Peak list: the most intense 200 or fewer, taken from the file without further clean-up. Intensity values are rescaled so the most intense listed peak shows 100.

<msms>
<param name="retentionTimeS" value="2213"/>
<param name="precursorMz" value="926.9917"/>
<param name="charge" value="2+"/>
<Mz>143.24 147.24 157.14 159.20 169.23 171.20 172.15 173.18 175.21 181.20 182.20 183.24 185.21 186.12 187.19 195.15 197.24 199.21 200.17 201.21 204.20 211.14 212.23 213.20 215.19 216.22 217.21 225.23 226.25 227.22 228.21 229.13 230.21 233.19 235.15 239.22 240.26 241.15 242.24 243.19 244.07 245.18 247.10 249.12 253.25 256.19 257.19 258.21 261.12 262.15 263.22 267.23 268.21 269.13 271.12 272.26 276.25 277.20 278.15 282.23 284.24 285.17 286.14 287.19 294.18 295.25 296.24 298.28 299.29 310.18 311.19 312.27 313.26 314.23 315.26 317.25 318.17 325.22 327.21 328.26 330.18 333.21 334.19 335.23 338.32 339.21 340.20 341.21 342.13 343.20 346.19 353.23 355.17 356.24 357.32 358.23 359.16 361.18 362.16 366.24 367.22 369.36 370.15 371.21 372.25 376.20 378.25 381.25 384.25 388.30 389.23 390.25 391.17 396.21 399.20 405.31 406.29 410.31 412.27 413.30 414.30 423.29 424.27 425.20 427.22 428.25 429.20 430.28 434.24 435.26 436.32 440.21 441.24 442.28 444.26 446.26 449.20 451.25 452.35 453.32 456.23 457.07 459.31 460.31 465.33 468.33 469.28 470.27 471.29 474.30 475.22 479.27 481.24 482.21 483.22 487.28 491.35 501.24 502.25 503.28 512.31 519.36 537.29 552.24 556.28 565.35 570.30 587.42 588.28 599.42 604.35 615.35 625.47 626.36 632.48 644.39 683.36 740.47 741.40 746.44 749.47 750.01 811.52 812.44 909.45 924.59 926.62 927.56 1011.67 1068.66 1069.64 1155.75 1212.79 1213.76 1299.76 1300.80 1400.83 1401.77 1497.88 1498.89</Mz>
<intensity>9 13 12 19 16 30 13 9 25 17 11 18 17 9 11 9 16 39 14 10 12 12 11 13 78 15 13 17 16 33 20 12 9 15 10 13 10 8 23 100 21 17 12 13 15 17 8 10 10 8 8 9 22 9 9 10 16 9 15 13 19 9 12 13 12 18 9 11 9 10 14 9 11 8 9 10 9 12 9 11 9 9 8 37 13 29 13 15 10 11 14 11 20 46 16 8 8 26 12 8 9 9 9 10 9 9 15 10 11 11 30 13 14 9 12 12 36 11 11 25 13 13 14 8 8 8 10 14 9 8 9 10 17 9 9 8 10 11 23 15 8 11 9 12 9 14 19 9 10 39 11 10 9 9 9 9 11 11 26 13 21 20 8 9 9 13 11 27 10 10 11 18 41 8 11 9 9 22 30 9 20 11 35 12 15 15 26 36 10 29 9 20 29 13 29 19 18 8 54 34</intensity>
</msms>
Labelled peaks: 175.21: y1 | 276.25: y2 | 413.30: y3 | 512.31: y4 | 625.47: y5 | 740.47: y6 | 811.52: y7 | 924.59: y8 | 1011.67: y9 | 1068.66: y10 | 1155.75: y11 | 1212.79: y12 | 1299.76: y13 | 1400.83: y14 | 1497.88: y15 | 243.19: b2 | 356.24: b3 | 453.32: b4 | 157.14: y1-H2O | 258.21: y2-H2O | 225.23: b2-H2O | 338.32: b3-H2O | 215.19: a2 | 328.26: a3 | 357.32: b3 13C | 626.36: y5 13C | 812.44: y7 13C | 1069.64: y10 13C | 1213.76: y12 13C | 1300.80: y13 13C | 1401.77: y14 13C | 1498.89: y15 13C
Call: EILPTSGSGSIADIVHTR [almost certain, 99%]
Modified residues: none
Formula: C79H133N23O28
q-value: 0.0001
Protein match: Aladin (100576146, A0A7M7IFP5)
Organism: Apis mellifera
Residues the ladder does not order: E1-I2

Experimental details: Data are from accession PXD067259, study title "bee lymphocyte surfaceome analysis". organism=Apis mellifera. Sample conditions: material: hemocytes; extract: cell-surface tryptic shaving peptides. Enzyme: trypsin. The mass spectrometer used was Orbitrap Exploris 240, with HCD as the fragmentation method. Fragment tolerance: 0.5 m/z.